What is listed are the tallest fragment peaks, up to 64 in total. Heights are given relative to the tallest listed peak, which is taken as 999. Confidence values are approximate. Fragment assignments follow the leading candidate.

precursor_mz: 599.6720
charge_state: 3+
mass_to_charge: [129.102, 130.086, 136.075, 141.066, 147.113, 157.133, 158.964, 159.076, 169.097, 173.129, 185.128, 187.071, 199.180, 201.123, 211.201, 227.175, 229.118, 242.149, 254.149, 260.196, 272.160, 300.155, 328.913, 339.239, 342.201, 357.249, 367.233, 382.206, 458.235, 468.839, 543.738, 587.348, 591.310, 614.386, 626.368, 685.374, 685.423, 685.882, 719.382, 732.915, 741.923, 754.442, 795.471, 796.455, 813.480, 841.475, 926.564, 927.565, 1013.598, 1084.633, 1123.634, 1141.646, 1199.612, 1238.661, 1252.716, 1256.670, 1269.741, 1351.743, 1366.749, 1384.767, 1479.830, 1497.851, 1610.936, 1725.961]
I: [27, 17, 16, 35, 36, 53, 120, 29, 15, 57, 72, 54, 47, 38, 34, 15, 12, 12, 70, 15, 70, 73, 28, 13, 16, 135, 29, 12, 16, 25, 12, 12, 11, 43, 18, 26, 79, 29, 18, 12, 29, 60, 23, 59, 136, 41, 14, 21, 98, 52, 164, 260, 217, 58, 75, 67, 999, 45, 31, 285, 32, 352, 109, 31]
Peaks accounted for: 147.113 y1 | 719.382 y6 | 1269.741 y11 | 1384.767 y12 | 1497.851 y13 | 1610.936 y14 | 1725.961 y15 | 187.071 b2 | 300.155 b3 | 129.102 y1-H2O | 130.086 y1-NH3 | 1084.633 y9-NH3 | 1252.716 y11-NH3 | 626.368 y11-H2O++ | 1366.749 y12-H2O | 1479.830 y13-H2O | 159.076 a2 | 272.160 a3 | 157.133 AL-CO internal | 169.097 PA internal | 185.128 AL internal | 199.180 II-CO internal | 201.123 DI-CO internal | 227.175 II internal | 229.118 DI internal | 342.201 DII internal
Candidate peptides: {"ADIIDPALLRPGRFDK": "fairly high"}
Formula: C81H133N23O23
Mass error: -0.2 ppm
Intensity explained: 55%
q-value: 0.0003
Protein: AAA family ATPase, CDC48 subfamily protein (cdc48-6, A0A060HU21)
Position in protein: 597-612
Taxon: Nitrososphaera viennensis
Residues whose order the peaks leave open: P6-R10, P11-D15

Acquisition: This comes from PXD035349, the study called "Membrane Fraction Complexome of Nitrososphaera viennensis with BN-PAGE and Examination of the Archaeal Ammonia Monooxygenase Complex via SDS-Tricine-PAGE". In terms of species, the sample is from Nitrososphaera viennensis EN76. Sample conditions: strain: EN76; material: membrane fraction; medium: freshwater medium with ammonium chloride and pyruvate; setting: continuous bioreactor culture; extract: n-dodecyl-beta-D-maltoside solubilised membrane proteins, gel bands. enzyme=trypsin. Which instrument? Q Exactive HF. The peak lists were processed by MaxQuant, which moves fragments of known charge to their 1+ m/z.